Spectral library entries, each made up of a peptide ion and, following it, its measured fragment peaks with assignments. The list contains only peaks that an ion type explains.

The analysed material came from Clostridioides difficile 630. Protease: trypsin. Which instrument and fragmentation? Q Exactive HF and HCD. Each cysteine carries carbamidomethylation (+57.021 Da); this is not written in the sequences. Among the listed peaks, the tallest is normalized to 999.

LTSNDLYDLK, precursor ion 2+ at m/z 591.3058
• (129.103 514) "y1-H2O"
• (130.087 179) "y1-NH3"
• (136.076 174) "Imm-Y"
• (147.113 401) "y1"
• (161.092 104) "internal TS-CO"
• (171.077 33) "internal TS-H2O"
• (187.144 934) "a2"
• (189.087 71) "internal TS"
• (197.128 277) "b2-H2O"
• (201.124 94) "internal DL-CO"
• (202.083 91) "internal SN"
• (215.139 359) "b2"
• (229.119 37) "internal DL"
• (230.078 73) "internal ND"
• (242.187 94) "y2-H2O"
• (260.197 699) "y2"
• (279.098 33) "internal YD"
• (284.161 71) "b3-H2O"
• (317.110 383) "internal SND"
• (343.161 123) "internal NDL"
• (357.214 34) "y3-H2O"
• (375.224 371) "y3"
• (392.181 127) "internal DLY"
• (418.157 92) "internal TSND"
• (430.192 140) "internal SNDL"
• (503.248 28) "a5"
• (507.212 77) "internal DLYD"
• (513.229 29) "b5-H2O"
• (514.214 68) "b5-NH3"
• (531.240 72) "b5"
• (538.288 456) "y4"
• (651.371 318) "y5"
• (766.395 287) "y6"
• (880.437 237) "y7"
• (949.464 30) "y8-H2O"
• (950.451 72) "y8-NH3"
• (967.474 999) "y8"
• (1050.506 34) "y9-H2O"
• (1068.521 443) "y9"
Chance of being right: 0.99